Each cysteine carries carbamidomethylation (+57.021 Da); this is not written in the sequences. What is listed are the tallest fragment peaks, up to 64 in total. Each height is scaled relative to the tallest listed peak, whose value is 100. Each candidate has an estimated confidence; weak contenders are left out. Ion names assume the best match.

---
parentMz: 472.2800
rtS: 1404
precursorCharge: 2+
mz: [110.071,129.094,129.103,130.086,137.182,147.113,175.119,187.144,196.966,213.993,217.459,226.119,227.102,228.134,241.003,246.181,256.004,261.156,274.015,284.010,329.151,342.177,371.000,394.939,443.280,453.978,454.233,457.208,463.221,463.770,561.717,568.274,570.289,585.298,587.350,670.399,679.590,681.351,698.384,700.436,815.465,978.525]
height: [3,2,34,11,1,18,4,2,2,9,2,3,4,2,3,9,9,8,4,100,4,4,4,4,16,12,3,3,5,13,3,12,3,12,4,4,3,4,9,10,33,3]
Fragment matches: {"129.103": "y1-H2O", "815.465": "y7", "147.113": "y1", "463.770": "parent-NH3^2", "585.298": "b5", "568.274": "b5-NH3", "130.086": "y1-NH3", "700.436": "y6", "698.384": "b6", "246.181": "y2", "342.177": "INN internal", "227.102": "b2-NH3", "587.350": "y5", "681.351": "b6-NH3", "454.233": "b4-NH3", "457.208": "DINN internal", "226.119": "b2-H2O"}
Sequence: KDINNIVK
Confidence: fairly confident
Mass error: -4.6 ppm
Bond coverage: 6 of 7
From protein: COP9 signalosome complex subunit 7b (COPS7B, Q9H9Q2)
Location: 165-172

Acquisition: The sample was prepared from Homo sapiens. Proteins were proteolysed with trypsin. Fragmentation mode: HCD.